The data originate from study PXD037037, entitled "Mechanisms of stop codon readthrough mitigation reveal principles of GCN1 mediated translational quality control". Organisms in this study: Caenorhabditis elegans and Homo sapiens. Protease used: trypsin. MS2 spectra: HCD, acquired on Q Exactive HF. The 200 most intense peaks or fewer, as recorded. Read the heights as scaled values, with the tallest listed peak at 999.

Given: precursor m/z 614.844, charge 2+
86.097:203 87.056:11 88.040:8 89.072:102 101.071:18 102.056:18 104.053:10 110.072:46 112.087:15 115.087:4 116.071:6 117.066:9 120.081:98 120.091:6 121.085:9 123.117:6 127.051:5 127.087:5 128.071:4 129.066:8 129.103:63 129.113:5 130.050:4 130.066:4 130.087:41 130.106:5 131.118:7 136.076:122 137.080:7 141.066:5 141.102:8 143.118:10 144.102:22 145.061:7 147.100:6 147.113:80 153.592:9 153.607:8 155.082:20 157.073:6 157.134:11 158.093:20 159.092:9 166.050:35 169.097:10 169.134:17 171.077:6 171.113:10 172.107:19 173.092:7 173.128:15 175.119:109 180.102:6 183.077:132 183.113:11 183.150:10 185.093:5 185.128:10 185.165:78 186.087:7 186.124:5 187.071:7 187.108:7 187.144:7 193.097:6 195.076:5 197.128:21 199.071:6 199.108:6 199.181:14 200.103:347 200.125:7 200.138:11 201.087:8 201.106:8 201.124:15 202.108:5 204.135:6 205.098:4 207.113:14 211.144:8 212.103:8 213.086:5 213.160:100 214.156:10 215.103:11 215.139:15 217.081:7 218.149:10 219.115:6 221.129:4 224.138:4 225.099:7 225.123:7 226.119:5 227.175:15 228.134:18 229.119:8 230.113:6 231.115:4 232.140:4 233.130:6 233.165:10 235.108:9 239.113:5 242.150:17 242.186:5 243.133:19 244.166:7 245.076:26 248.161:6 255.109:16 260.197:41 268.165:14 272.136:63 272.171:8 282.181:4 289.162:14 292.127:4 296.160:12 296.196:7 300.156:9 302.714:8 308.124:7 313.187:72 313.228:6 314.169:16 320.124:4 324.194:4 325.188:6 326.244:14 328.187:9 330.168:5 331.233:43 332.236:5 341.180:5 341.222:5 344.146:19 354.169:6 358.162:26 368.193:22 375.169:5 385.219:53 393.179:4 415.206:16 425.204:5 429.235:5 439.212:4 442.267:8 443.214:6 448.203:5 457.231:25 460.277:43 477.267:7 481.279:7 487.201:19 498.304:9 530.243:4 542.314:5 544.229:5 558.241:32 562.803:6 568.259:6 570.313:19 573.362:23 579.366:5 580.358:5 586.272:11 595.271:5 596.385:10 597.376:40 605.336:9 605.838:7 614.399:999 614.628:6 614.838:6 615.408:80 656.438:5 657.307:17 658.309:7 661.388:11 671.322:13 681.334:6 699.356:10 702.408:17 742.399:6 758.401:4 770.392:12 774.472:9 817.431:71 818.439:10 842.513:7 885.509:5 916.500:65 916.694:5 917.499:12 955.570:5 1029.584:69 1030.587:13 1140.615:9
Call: AQLVDEIEALK
Confidence: near certain, 99%
Other contenders: none close
PTMs: none
Molecular formula: C54H93N13O19
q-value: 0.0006
Peak identities: b2 200.103 | L/I immonium 86.097 | b2-NH3 183.077 | int. LV 213.160 | y1 147.113 | int. LV-CO 185.165 | b3 313.187 | y7 817.431 | y9 1029.584 | y8 916.500 | y1-H2O 129.103 | y3 331.233 | y4 460.277 | y1-NH3 130.087 | y2 260.197 | int. DEI 358.162 | int. DE 245.076 | int. LVDE 457.231 | y5 573.362 | int. VDE 344.146 | a2 172.107 | int. DEIE 487.201 | int. EI 243.133 | Q immonium 101.071 | E immonium 102.056 | y6 702.408 | int. QL 242.150 | int. IEA 314.169 | int. EI-CO 215.139 | y9 M+1 1030.587 | b3-NH3 296.160 | y8 M+1 917.499 | int. AL-CO 157.134 | int. VD 215.103 | int. QL-CO 214.156 | int. AL 185.128 | y7 M+1 818.439 | int. LVD 328.187 | y10-NH3 1140.615 | y4-H2O 442.267 | int. EA 201.087 | D immonium 88.040 | int. EI-H2O 225.123 | int. VD-CO 187.108 | int. EA-CO 173.092 | int. DE-CO 217.081 | int. EIEA 443.214 | y2-H2O 242.186 | y3 M+1 332.236